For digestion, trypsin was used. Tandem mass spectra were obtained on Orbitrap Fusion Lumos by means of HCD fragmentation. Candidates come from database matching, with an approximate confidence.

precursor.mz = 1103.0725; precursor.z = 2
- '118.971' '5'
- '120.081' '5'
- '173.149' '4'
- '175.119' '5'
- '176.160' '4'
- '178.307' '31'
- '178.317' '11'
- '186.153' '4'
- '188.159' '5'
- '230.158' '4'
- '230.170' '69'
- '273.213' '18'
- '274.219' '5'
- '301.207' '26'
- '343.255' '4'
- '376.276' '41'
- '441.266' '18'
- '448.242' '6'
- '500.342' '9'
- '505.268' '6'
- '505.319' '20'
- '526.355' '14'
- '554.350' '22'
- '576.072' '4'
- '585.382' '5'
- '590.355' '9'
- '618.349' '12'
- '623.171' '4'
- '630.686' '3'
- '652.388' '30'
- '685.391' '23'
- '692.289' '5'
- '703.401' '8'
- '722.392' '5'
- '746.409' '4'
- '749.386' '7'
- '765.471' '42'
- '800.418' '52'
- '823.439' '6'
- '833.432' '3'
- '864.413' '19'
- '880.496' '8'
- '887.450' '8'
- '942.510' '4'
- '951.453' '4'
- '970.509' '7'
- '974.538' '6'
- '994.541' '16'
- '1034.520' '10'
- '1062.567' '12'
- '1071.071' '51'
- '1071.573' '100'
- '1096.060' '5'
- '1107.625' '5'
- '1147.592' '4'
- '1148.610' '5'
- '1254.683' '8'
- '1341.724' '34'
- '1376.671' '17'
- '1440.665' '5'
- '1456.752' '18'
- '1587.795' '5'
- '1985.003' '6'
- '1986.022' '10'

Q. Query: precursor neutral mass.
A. 2204.130 Da, found by subtracting 1.00728 from the m/z and multiplying the difference by 2.

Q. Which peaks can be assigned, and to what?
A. 376.276 y1+, 505.319 y2+, 652.388 y3+, 765.471 y4+, 880.496 y5+, 994.541 y6+, 1107.625 y7+, 1254.683 y8+, 1341.724 y9+, 1456.752 y10+, 1587.795 y11+, 301.207 b1+, 448.242 b2+, 505.268 b3+, 618.349 b4+, 749.386 b5+, 864.413 b6+, 951.453 b7+, 1440.665 b11+, 441.266 b3-CH4SO+, 554.350 b4-CH4SO+, 685.391 b5-CH4SO+, 800.418 b6-CH4SO+, 887.450 b7-CH4SO+, 1034.520 b8-CH4SO+, 1376.671 b11-CH4SO+, 273.213 a1+, 590.355 a4+, 1071.071 precursor-CH4SO++, 120.081 imm F, 230.170 intact tag, 1071.573 precursor-CH4SO++ isotope

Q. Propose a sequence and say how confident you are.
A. {"[TMT6plex]-AM[Oxidation]GIMN[Deamidated]SFINDIFEK[TMT6plex]": "near certain"}

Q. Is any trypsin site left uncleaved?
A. None.

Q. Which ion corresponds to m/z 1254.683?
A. The signal at m/z 1254.683 corresponds to y8+, namely the last 8 residues (FINDIFEK), charge 1+.

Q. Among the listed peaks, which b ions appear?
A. b1, b2, b3, b4, b5, b6, b7 and b11.